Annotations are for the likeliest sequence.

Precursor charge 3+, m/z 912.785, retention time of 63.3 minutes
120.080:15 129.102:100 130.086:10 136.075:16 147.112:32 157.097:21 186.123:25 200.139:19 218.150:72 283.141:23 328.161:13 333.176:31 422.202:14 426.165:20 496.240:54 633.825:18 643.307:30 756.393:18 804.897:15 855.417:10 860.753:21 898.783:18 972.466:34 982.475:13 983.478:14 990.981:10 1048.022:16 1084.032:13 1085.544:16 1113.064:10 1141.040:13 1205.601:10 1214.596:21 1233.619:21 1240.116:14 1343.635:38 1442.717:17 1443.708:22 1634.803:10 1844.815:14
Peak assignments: y1 +K (147.112), y2 +A (218.150), y3 +D (333.176), y4 +Y (496.240), y5 +F (643.307), y6 +L (756.393), y8 +SE (972.466), y9 +I (1085.544), y10 +E (1214.596), y11 +E (1343.635), y12 +V (1442.717), y16²⁺ (983.478), y19²⁺ +DSI (1141.040), y21²⁺ +GK (1233.619), y22³⁺ +N (860.753), b1 +[Carbamyl]-I (157.097), b3 +NG (328.161), b17²⁺ (990.981), y1-NH3 (130.086), y2-H2O (200.139), b17-NH3²⁺ (982.475), a1 (129.102), internal GK (186.123), internal FYD (426.165), Imm-F (120.080), Imm-Y (136.075)
Top candidate: [Carbamyl]-INGKDSIEKEHVEEISELFYDAK 99%
Elemental formula: C120H186N30O43; Calculated monoisotopic mass: 2735.3290 Da; Backbone bonds with an ion: 16 of 22

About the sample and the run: Organism of origin: Homo sapiens. Sample details: clinical group: histologically normal; time: fetal; material: ovary; extract: basic reversed-phase peptide fractionation; method: basic reversed-phase fractionation, LTQ Orbitrap Elite; fraction: 05. Protein cleavage by trypsin. Precursor fragmentation: HCD.